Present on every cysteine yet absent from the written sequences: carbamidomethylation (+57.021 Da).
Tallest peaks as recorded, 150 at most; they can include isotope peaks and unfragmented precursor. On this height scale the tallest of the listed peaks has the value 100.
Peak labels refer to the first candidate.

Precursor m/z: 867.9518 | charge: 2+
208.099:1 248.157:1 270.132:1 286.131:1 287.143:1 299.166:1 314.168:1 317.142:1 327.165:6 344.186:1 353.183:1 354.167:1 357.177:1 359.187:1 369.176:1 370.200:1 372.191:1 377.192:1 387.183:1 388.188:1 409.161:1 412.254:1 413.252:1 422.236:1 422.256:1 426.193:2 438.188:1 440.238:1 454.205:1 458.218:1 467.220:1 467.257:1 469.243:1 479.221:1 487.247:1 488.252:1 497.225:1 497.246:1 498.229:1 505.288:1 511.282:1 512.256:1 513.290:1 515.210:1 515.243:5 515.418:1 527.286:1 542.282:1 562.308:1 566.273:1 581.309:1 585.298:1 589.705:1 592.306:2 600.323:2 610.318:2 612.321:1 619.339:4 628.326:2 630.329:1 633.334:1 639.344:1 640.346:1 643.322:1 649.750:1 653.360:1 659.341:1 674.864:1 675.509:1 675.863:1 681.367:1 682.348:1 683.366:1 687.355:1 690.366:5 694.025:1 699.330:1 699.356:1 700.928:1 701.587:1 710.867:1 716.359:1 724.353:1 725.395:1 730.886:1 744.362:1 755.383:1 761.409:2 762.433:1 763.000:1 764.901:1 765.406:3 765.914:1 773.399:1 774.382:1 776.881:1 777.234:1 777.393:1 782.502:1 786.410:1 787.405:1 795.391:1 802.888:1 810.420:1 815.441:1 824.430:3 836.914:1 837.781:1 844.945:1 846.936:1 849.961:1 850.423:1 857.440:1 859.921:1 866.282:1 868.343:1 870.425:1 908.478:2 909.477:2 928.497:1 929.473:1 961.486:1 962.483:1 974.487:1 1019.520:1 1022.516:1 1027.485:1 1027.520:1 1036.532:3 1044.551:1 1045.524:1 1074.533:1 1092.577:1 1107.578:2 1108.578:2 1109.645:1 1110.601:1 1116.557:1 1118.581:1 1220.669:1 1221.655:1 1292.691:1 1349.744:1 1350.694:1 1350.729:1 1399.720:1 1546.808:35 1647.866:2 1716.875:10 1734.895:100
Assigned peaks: 1734.90 parent | 1546.81 y16 | 327.17 int. PTGA | 515.24 b6 | 690.37 y7 | 619.34 y6 | 1036.53 y10 | 824.43 y17^2 | 765.41 y16-NH3^2 | 1107.58 y11 | 761.41 y8 | 1647.87 y17 | 610.32 b7-H2O | 1108.58 y11+i | 909.48 y9+i | 908.48 y9 | 426.19 b5-H2O | 628.33 b7 | 387.18 b4 | 497.23 b6-H2O | 974.49 b10 | 674.86 y14^2 | 248.16 y2 | 487.25 a6 | 699.36 b8 | 511.28 int. PTGAIA | 505.29 y4 | 388.19 b4+i | 764.90 y16-H2O^2 | 498.23 b6-H2O+i | 357.18 int. TPTG | 815.44 y17-H2O^2 | 1045.52 b11 | 1116.56 b12 | 488.25 a6+i | 562.31 y5 | 1019.52 y10-NH3 | 359.19 y3-H2O | 744.36 b16^2 | 369.18 b4-H2O | 725.40 y15^2 | 1220.67 y12 | 1027.52 b11-H2O | 765.91 y16-NH3^2+i
Putative peptide: STPTGAIAQFAAGGKETK
Match confidence: very strong
Alternative assignments: none
Modifications: none
Chemical formula: C75H123N21O26
Theoretical neutral mass: 1733.8948 Da
Mass error: -3.3 ppm
Share of listed intensity explained: 77%
Observed mass: 1733.889 Da

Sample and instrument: Enzymatic digestion was performed using trypsin.